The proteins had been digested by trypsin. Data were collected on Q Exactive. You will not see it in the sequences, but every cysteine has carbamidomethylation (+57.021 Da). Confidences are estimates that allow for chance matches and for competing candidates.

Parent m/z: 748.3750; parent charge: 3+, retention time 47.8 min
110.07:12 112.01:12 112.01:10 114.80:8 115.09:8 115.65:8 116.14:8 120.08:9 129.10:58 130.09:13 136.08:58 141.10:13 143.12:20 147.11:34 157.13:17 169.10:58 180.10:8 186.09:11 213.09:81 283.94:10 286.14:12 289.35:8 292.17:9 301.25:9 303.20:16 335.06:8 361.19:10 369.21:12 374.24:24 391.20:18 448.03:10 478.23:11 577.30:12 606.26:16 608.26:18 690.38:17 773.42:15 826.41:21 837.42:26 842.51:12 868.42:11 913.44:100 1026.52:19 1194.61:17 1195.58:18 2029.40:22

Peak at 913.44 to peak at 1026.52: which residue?
Gap of 113.08 observed, consistent with residue mass 113.08 for leucine or isoleucine (L/I).

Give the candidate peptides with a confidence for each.
YKGEVLM[+15.9949]PDPAISGTMYAGVK (secure, 99%)

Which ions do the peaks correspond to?
y1 at 147.11, y3 at 303.20, y4 at 374.24, y8 at 826.41, y9 at 913.44, y10 at 1026.52, y12 at 1194.61, b2 at 292.17, b4 at 478.23, b5 at 577.30, b6 at 690.38, b7 at 837.42, y1-H2O at 129.10, y1-NH3 at 130.09, b7-CH4SO at 773.42, internal PA-CO at 141.10, internal PA at 169.10, internal PD at 213.09, internal PAIS at 369.21, internal YAGV at 391.20, imm. Y at 136.08

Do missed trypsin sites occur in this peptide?
1 (after K2).

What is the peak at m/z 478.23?
m/z 478.23 represents b4, namely the first 4 residues (YKGE), charge 1+.

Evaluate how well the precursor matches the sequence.
Against the calculated m/z of 748.3744, the error is +0.8 ppm.